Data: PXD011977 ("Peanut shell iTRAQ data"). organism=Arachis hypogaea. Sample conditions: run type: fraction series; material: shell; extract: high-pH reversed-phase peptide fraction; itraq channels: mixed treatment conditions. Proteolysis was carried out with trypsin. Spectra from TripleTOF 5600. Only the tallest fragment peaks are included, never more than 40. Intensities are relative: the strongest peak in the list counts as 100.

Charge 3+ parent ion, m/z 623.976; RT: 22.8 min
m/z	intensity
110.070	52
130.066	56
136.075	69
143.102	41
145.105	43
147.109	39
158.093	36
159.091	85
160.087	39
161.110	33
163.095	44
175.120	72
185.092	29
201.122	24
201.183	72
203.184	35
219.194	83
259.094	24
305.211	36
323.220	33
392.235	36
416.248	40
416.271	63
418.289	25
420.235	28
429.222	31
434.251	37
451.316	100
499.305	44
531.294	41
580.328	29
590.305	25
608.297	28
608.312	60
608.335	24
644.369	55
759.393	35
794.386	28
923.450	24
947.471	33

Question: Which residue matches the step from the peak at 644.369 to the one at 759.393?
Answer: gap=115.024; residue=aspartate (D); residue mass=115.027

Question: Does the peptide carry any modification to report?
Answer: Yes. The peptide carries the following: an iTRAQ 8-plex tag on the N-terminus.

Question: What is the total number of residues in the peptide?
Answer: Length: 14 residues.

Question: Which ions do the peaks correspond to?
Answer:
| m/z | ion |
|---|---|
| 175.120 | y1 +R |
| 531.294 | y5 |
| 644.369 | y6 +I |
| 759.393 | y7 +D |
| 947.471 | y9 +TS |
| 392.235 | b1 +(itraq8)-S |
| 608.312 | b3 +SE |
| 794.386 | b4 +W |
| 923.450 | b5 +E |
| 158.093 | y1-17 |
| 590.305 | b3-18 |
| 580.328 | a3 |
| 159.091 | Imm-W |
| 305.211 | whole tag |

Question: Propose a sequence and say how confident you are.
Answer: (itraq8)-SSEWETSDIDAIGR
Match confidence: secure
Not ruled out: nothing close

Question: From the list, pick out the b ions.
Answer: b1, b3, b4 and b5.

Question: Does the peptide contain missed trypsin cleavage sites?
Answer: Missed cleavages: none.